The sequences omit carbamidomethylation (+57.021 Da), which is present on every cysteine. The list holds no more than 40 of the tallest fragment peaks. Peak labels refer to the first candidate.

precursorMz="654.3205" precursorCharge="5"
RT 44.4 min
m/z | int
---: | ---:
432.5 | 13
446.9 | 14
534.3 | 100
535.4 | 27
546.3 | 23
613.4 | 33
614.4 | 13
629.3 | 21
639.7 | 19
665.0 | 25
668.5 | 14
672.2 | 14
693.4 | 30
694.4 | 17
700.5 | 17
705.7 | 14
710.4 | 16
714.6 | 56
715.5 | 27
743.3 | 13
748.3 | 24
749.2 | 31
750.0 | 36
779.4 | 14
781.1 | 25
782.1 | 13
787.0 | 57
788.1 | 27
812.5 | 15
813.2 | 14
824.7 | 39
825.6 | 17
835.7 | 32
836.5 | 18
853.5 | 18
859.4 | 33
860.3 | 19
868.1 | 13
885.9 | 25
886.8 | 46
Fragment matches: y4+ 432.5 | y5+ 546.3 | y6+ 693.4 | y21+++ 787.0 | y22+++ 824.7 | b5+ 613.4 | b6+ 710.4 | b23+++ 859.4 | b7-H2O+ 779.4 | y20+++ or y14++ 749.2 | y8+ or b22+++ 835.7 | b15++ or y24+++ 885.9 | b5+ isotope 614.4 | y6+ isotope 694.4
Rank 1: RVEIDPSLLEDDKEMLEDLVAAAFNDAAR plus a sodium ion in place of a proton (+21.982 Da), site not determined (confidence 35%)

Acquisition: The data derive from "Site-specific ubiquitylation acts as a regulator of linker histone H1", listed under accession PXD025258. The study makes linker histone H1.2 carrying ubiquitin at defined lysines (K17, K64, K206) by click chemistry. It maps the ubiquitin-dependent interactome in HEK 293T lysate by affinity purification-MS and checks the products by intact-mass and peptide MS. The one deposited run is an intact-mass measurement on a micrOTOF II. Recorded for this sample: method: intact protein mass, micrOTOF II ESI-TOF. Protease used: trypsin. Fragmentation | CID. Fragment tolerance: 0.5 m/z.